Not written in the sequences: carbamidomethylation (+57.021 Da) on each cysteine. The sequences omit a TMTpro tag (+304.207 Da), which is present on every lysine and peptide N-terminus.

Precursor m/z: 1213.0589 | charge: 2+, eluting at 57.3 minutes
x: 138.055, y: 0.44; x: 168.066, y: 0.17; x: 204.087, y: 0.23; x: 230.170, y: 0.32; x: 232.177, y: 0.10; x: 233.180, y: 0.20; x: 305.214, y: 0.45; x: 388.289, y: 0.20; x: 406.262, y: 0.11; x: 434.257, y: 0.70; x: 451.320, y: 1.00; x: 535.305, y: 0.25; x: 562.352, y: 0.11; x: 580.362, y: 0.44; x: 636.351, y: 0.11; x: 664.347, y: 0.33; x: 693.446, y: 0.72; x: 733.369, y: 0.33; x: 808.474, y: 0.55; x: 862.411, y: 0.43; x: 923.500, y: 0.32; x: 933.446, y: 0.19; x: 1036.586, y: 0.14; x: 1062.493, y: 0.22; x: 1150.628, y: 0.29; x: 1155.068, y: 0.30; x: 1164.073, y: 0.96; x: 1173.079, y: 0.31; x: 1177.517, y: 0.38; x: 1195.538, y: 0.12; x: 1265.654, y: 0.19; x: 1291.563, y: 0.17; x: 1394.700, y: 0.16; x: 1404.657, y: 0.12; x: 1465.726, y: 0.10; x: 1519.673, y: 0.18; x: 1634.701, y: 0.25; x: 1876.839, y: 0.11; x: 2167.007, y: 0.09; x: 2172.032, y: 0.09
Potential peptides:
1) ETES(ph)EAEDNLDDLEK 0.99
Chemical formula: C85[13C]14H160N19[15N]4O44P
Precursor error: -1.9 ppm
Bonds covered: 13 of 14
Source protein: Serine/arginine repetitive matrix protein 1 (SRRM1, Q8IYB3)
Taxon: Homo sapiens
Neutral mass: 2424.103 Da
Stretches of unproven order: S4-E5
Peak assignments: [(451.320, "y1"), (580.362, "y2"), (693.446, "y3"), (808.474, "y4"), (923.500, "y5"), (1036.586, "y6"), (1150.628, "y7"), (1265.654, "y8"), (1394.700, "y9"), (1465.726, "y10"), (733.369, "y10++"), (434.257, "b1"), (535.305, "b2"), (664.347, "b3"), (562.352, "y2-H2O"), (862.411, "b5-H3PO4"), (933.446, "b6-H3PO4"), (1062.493, "b7-H3PO4"), (1177.517, "b8-H3PO4"), (1291.563, "b9-H3PO4"), (1404.657, "b10-H3PO4"), (1519.673, "b11-H3PO4"), (1634.701, "b12-H3PO4"), (1876.839, "b14-H3PO4"), (406.262, "a1"), (636.351, "a3"), (1164.073, "prec-H3PO4++"), (305.214, "whole tag")]

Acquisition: Sample source (organism): Homo sapiens. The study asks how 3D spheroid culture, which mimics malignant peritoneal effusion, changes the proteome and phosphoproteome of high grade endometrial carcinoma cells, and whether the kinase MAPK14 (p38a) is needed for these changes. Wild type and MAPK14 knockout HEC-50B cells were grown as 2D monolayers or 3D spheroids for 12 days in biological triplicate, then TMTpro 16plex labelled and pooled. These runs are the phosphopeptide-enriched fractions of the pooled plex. Sample conditions: strain: HEC-50B; material: cells; time: 12 days culture; extract: phosphopeptides (Fe-NTA enrichment); mixed conditions: wild type and MAPK14 knockout, 2D monolayer and 3D spheroid; fraction: 2. The digesting enzyme was trypsin. The instrument was Orbitrap Exploris 480, and the fragmentation method was HCD.